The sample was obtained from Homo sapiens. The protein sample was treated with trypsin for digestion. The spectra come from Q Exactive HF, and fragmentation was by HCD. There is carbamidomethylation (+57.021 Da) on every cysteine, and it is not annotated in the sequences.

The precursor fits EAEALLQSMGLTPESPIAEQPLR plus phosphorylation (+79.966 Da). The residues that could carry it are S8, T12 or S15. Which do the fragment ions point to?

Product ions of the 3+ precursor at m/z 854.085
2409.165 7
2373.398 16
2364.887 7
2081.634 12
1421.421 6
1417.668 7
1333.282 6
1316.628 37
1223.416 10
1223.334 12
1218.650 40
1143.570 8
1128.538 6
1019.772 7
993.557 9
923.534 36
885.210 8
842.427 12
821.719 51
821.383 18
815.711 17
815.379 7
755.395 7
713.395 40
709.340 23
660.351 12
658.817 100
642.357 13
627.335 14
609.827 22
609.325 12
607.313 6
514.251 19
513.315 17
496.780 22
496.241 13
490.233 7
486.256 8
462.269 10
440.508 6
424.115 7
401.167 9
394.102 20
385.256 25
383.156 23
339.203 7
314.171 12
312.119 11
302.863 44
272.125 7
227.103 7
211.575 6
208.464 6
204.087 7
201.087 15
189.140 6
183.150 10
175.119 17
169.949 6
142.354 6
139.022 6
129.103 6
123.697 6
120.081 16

The modification must be on S15, not on T12, to fit y11^2+ at 658.817 and y11 at 1316.628. The ions y11^2+ at 658.817, y12^2+ at 709.340 and y11 at 1316.628 fit S15 and not S8. Modification site S15, peptide EAEALLQSMGLTPES[+79.9663]PIAEQPLR.

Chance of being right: 99%
Peak assignments:
175.119 y1
385.256 y3
513.315 y4
642.357 y5
713.395 y6
923.534 y8
462.269 y8^2+
1316.628 y11
658.817 y11^2+
1417.668 y12
709.340 y12^2+
201.087 b2
401.167 b4
514.251 b5
627.335 b6
755.395 b7
842.427 b8
1143.570 b11
496.780 y9-H3PO4^2+
1218.650 y11-H3PO4
609.827 y11-H3PO4^2+
660.351 y12-H3PO4^2+
312.119 b3-H2O
383.156 b4-H2O
496.241 b5-H2O
609.325 b6-H2O
486.256 a5
227.103 internal-PE
272.125 internal-AEA
314.171 internal-EAL
339.203 internal-QPL
394.102 internal-PES[+79.9663]